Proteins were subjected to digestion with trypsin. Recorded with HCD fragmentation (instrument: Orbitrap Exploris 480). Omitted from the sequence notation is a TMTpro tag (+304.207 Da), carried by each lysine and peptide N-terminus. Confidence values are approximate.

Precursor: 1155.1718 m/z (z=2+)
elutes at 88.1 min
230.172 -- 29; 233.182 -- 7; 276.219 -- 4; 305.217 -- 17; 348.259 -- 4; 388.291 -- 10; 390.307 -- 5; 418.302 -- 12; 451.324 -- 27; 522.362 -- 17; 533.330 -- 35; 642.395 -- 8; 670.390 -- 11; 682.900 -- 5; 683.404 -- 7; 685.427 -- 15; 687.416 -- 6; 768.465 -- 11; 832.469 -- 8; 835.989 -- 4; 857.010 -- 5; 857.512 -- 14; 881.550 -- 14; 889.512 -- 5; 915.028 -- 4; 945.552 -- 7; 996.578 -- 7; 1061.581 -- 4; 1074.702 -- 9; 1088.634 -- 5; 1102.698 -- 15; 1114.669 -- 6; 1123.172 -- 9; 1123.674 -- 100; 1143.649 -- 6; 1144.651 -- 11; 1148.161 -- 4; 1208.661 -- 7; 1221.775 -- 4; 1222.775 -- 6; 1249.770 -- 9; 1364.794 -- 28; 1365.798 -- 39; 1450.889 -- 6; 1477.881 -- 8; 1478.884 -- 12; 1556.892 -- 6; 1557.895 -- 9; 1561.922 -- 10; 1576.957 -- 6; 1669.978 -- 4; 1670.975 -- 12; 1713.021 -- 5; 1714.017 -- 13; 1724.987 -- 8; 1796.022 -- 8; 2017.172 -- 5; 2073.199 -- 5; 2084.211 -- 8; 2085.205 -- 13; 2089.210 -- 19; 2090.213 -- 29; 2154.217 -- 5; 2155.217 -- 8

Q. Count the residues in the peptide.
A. The peptide has 11 residues.

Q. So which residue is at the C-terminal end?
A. Lysine, symbol K.

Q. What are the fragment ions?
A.
- cleaved tag, 305.22
- a1, 390.31
- b1, 418.30
- y1, 451.32
- y2, 522.36
- b2, 533.33
- a3, 642.40
- b3, 670.39
- b6++, 682.90
- b6++ isotope, 683.40
- y3, 685.43
- y4-CH4SO, 768.47
- y4, 832.47
- y5-CH4SO, 881.55
- y5, 945.55
- y6-CH4SO, 996.58
- a4, 1074.70
- b4, 1102.70
- precursor-CH4SO++, 1123.17
- y7-CH4SO, 1143.65
- a5, 1221.78
- b5, 1249.77
- b6, 1364.79
- b6 isotope, 1365.80
- b7, 1477.88
- b7 isotope, 1478.88
- y9-CH4SO, 1713.02

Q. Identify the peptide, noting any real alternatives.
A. LDHKFDLM(+15.99)YAK
Probability: 0.99

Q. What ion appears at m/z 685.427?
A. For m/z 685.427, the assignment is y3: the last 3 residues (YAK), charge 1+.

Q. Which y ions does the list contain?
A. y1, y2, y3, y4 and y5.

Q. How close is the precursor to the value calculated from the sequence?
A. Theoretical m/z 1155.1608; mass error +9.5 ppm.